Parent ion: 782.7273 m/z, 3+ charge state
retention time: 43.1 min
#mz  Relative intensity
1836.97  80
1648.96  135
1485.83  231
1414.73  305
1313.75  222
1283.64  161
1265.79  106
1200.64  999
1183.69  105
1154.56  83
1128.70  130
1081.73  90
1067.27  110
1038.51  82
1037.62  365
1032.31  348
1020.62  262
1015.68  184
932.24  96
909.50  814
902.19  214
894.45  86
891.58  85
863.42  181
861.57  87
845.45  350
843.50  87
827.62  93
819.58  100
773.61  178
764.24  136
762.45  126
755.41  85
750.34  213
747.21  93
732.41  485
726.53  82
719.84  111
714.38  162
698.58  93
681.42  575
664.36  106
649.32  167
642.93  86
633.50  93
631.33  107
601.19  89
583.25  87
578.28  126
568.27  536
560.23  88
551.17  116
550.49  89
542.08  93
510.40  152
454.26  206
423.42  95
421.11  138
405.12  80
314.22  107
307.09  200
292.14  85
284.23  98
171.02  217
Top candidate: AVIPESTYATIYQEVINFC(+57.02)K
Estimated confidence: confident, 99%
Competing matches: -
Modified residues: carbamidomethylation on C19
Theoretical neutral mass: 2345.1613 Da
Precursor error: -0.5 ppm
Intensity explained: 54%
Backbone bonds with an ion: 13 of 19
Residues whose order the peaks leave open: A1-I3, P4-E5, S6-T7, E14-V15, C19-K20
Peak annotations:
| m/z | ion |
|---|---|
| 307.09 | y2 |
| 454.26 | y3 |
| 568.27 | y4 |
| 681.42 | y5 |
| 909.50 | y7 |
| 1037.62 | y8 |
| 1200.64 | y9 |
| 1313.75 | y10 |
| 1414.73 | y11 |
| 1485.83 | y12 |
| 1648.96 | y13 |
| 1836.97 | y15 |
| 1032.31 | y17++ |
| 284.23 | b3 |
| 510.40 | b5 |
| 861.57 | b8 |
| 719.84 | b13++ |
| 664.36 | y5-NH3 |
| 762.45 | y6-H2O |
| 891.58 | y7-H2O |
| 1183.69 | y9-NH3 |
| 843.50 | b8-H2O |
| 1020.62 | b18++ or y8-NH3 |
| 1038.51 | y8 13C |

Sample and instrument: Sample details: run type: fraction series; organism: Candidatus Nanohaloarchaeum antarcticus with Halorubrum lacusprofundi (enrichment co-culture); material: cells (whole cell protein extract); extract: SDS-PAGE gel slice, in-gel trypsin digest; fraction: gel slice 95-175 kDa. The digest was prepared with trypsin. Instrument of acquisition: Orbitrap Fusion Lumos. Expect fragment mass errors of up to 0.5 m/z.